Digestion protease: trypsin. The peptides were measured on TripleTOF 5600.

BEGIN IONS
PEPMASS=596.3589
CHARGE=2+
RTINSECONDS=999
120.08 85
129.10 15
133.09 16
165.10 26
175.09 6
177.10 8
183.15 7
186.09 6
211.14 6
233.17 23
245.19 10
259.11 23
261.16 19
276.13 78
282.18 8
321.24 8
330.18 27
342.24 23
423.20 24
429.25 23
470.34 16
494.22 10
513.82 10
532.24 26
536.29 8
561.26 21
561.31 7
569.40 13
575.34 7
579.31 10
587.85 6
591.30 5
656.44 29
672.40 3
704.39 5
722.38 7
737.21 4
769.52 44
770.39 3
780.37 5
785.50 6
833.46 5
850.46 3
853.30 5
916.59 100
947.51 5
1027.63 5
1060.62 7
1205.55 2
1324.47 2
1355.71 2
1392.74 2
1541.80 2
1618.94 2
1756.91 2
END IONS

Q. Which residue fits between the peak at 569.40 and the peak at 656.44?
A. The distance between the peaks is 87.04, which fits the residue mass of serine (S), 87.03.

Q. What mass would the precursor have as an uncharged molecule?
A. 1190.703 Da, i.e. (m/z − 1.00728) × 2.

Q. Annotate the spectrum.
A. 120.08 -> immonium F, 183.15 -> internal-PL-CO, 211.14 -> internal-PL, 245.19 -> y2, 259.11 -> b2-NH3, 276.13 -> b2, 342.24 -> y3, 423.20 -> b3, 470.34 -> y4, 513.82 -> y9-H2O²⁺, 536.29 -> b4, 569.40 -> y5, 587.85 -> prec-NH3²⁺, 656.44 -> y6, 704.39 -> b6-H2O, 722.38 -> b6, 769.52 -> y7, 833.46 -> b7-NH3, 916.59 -> y8, 1027.63 -> y9-NH3, 1060.62 -> b9

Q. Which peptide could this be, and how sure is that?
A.
* FQFLSVKPLL: 99%

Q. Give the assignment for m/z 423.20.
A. m/z 423.20: b3, the first 3 residues (FQF), charge 1+.

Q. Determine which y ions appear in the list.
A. y2, y3, y4, y5, y6, y7 and y8.

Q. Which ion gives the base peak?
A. m/z 916.59 corresponds to y8, i.e. the last 8 residues (FLSVKPLL), charge 1+.